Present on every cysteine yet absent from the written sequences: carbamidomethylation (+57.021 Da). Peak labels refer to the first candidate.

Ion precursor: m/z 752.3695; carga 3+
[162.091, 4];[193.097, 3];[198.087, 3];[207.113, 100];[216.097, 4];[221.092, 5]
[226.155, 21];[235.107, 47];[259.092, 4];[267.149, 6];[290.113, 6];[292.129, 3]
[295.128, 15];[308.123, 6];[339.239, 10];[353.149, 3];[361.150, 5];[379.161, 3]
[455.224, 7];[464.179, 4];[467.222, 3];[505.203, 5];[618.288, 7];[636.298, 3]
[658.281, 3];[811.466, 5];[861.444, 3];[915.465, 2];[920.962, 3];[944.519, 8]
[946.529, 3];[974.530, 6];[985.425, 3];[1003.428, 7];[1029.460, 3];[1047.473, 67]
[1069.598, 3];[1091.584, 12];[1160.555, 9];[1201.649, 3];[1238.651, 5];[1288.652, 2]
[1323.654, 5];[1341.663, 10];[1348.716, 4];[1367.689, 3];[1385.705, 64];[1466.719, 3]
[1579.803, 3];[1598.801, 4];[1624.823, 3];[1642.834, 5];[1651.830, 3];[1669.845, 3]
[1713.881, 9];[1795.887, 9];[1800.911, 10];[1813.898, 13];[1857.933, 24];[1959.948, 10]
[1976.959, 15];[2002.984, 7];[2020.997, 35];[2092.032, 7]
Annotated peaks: y3 (464.179), y9 (1047.473), y10 (1160.555), y11 (1288.652), y12 (1385.705), y15 (1642.834), y16 (1713.881), y17 (1800.911), y18 (1857.933), y19 (2020.997), y20 (2092.032), b2 (235.107), y9-H2O (1029.460), y12-H2O (1367.689), y15-H2O (1624.823), y18-NH3++ (920.962), y19-H2O (2002.984), a2 (207.113), int YG-CO (193.097), int GSA-H2O (198.087), int GSA (216.097), int YG (221.092), int PK (226.155), int YGS-H2O (290.113), int AYG (292.129), int YGS (308.123), int LPK (339.239), int AYGS (379.161)
Candidate: YAYGSAGSLPKIPSNATLFFE plus a sodium ion in place of a proton (+21.982 Da), site not determined
Reliability: good
Protein: Peptidyl-prolyl cis-trans isomerase FKBP5 (FKBP5, Q13451)
Protein positions: 111-131
Protein's organism: Homo sapiens
Observed mass: 2254.087 Da

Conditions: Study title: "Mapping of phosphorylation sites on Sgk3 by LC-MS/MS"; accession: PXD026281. The sample was taken from Homo sapiens. Conditions of this sample: strain: HEK 293T cells (expression host); material: purified recombinant Sgk3 protein; extract: GluC digest. The peptides result from digestion with Glu-C. Acquisition was done on Q Exactive. The software merged each recognised isotope cluster into one peak at charge 1.